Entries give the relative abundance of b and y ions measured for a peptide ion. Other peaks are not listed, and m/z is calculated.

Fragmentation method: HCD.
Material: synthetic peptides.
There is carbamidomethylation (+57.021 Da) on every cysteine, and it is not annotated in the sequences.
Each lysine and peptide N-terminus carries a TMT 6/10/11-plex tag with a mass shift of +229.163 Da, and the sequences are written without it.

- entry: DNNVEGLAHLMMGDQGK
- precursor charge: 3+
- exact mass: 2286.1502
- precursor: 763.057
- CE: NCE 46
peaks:
> 345.197 [160] [b1]
> 376.276 [230] [y1]
> 433.297 [230] [y2]
> 459.240 [190] [b2]
> 561.356 [240] [y3]
> 573.283 [710] [b3]
> 590.301 [50] [b9++]
> 672.351 [320] [b4]
> 676.383 [50] [y4]
> 733.404 [160] [y5]
> 801.394 [350] [b5]
> 858.415 [1000] [b6]
> 864.445 [70] [y6]
> 971.500 [430] [b7]
> 995.485 [80] [y7]
> 1042.537 [320] [b8]
> 1108.569 [40] [y8]

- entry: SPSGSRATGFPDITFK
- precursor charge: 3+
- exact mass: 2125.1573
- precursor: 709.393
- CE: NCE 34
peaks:
> 317.202 [310] [b1]
> 376.276 [210] [y1]
> 401.224 [100] [b6++]
> 436.743 [20] [b7++]
> 475.281 [80] [y6++]
> 487.267 [10] [b8++]
> 501.287 [20] [b3]
> 515.778 [30] [b9++]
> 523.344 [140] [y2]
> 548.816 [10] [y7++]
> 558.308 [20] [b4]
> 589.312 [100] [b10++]
> 624.392 [210] [y3]
> 637.838 [30] [b11++]
> 645.341 [20] [b5]
> 695.352 [1000] [b12++]
> 737.476 [420] [y4]
> 751.894 [60] [b13++]
> 802.418 [70] [b14++]
> 813.446 [10] [y13++]
> 852.503 [40] [y5]
> 875.952 [30] [b15++]
> 905.488 [300] [y15++]
> 949.556 [210] [y6]
> 1153.646 [10] [y8]
> 1177.616 [10] [b10]
> 1325.730 [10] [y10]
> 1389.696 [20] [b12]

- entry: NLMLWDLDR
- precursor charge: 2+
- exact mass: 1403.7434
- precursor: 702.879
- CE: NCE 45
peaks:
> 175.119 [1000] [y1]
> 290.146 [70] [y2]
> 344.213 [600] [b1]
> 403.230 [520] [y3]
> 457.297 [540] [b2]
> 518.257 [50] [y4]
> 588.338 [520] [b3]
> 701.422 [190] [b4]
> 704.336 [40] [y5]
> 817.420 [30] [y6]
> 887.501 [10] [b5]
> 948.461 [30] [y7]
> 1002.528 [50] [b6]
> 1061.545 [20] [y8]

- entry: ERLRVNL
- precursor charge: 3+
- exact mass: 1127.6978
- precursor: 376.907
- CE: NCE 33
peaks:
> 132.102 [750] [y1]
> 246.145 [125] [y2]
> 258.161 [1000] [b2++]
> 314.703 [62] [b3++]
> 359.213 [375] [b1]
> 385.753 [375] [y6++]
> 392.753 [375] [b4++]
> 442.287 [688] [b5++]
> 499.309 [312] [b6++]
> 501.314 [375] [y4]
> 515.314 [250] [b2]
> 614.398 [312] [y5]

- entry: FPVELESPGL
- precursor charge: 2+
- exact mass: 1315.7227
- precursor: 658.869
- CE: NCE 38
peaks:
> 132.102 [20] [y1]
> 189.123 [80] [y2]
> 286.176 [1000] [y3]
> 373.208 [130] [y4]
> 377.239 [460] [b1]
> 474.291 [60] [b2]
> 573.360 [160] [b3]
> 702.402 [570] [b4]
> 815.486 [220] [b5]
> 944.529 [300] [b6]
> 1031.561 [130] [b7]

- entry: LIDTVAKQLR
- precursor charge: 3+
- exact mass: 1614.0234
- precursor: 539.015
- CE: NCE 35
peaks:
> 175.119 [220] [y1]
> 288.203 [20] [y2]
> 343.254 [110] [b1]
> 387.263 [20] [y4++]
> 416.262 [20] [y3]
> 422.782 [20] [y5++]
> 456.338 [40] [b2]
> 472.316 [20] [y6++]
> 522.840 [1000] [y7++]
> 571.365 [420] [b3]
> 580.353 [70] [y8++]
> 600.392 [160] [b7++]
> 636.896 [150] [y9++]
> 664.421 [180] [b8++]
> 672.413 [100] [b4]
> 720.963 [160] [b9++]
> 842.518 [10] [b6]
> 844.557 [10] [y5]

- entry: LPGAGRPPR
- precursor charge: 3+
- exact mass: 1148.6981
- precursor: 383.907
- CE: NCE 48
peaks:
> 175.119 [700] [y1]
> 185.116 [30] [y3++]
> 272.172 [260] [y2]
> 291.677 [10] [y5++]
> 327.196 [50] [y6++]
> 343.254 [1000] [b1]
> 355.706 [40] [y7++]
> 369.224 [450] [y3]
> 391.248 [10] [b6++]
> 404.233 [150] [y8++]
> 440.307 [80] [b2]
> 497.328 [280] [b3]
> 568.366 [20] [b4]
> 625.387 [10] [b5]
> 653.384 [10] [y6]
> 710.406 [30] [y7]
> 807.458 [20] [y8]

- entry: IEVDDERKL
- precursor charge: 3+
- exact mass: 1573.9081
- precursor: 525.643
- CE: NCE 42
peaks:
> 132.102 [20] [y1]
> 323.234 [140] [y3++]
> 343.254 [140] [b1]
> 387.755 [1000] [y4++]
> 445.269 [170] [y5++]
> 472.297 [280] [b2]
> 489.360 [200] [y2]
> 502.782 [20] [y6++]
> 552.317 [70] [y7++]
> 571.365 [100] [b3]
> 616.838 [60] [y8++]
> 686.392 [340] [b4]
> 801.419 [330] [b5]
> 930.462 [30] [b6]
> 1103.626 [20] [y7]

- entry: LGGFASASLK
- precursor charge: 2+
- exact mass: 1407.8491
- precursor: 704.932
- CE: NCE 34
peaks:
> 343.254 [1000] [b1]
> 376.276 [940] [y1]
> 400.276 [290] [b2]
> 457.297 [280] [b3]
> 489.360 [320] [y2]
> 576.392 [630] [y3]
> 604.366 [450] [b4]
> 647.429 [410] [y4]
> 675.403 [430] [b5]
> 734.461 [660] [y5]
> 762.435 [280] [b6]
> 805.498 [530] [y6]
> 833.472 [360] [b7]
> 920.504 [330] [b8]
> 952.567 [140] [y7]
> 1009.588 [240] [y8]
> 1033.588 [230] [b9]
> 1066.609 [830] [y9]

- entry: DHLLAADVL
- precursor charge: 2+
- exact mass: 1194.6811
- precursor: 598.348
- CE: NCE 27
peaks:
> 231.170 [30] [y2]
> 354.716 [70] [b4++]
> 390.234 [140] [b5++]
> 425.753 [60] [b6++]
> 426.253 [30] [y8++]
> 482.256 [30] [b2]
> 483.266 [1000] [b7++]
> 532.801 [110] [b8++]
> 595.340 [40] [b3]
> 708.424 [40] [b4]
> 779.461 [20] [b5]
> 850.498 [20] [b6]
> 965.525 [40] [b7]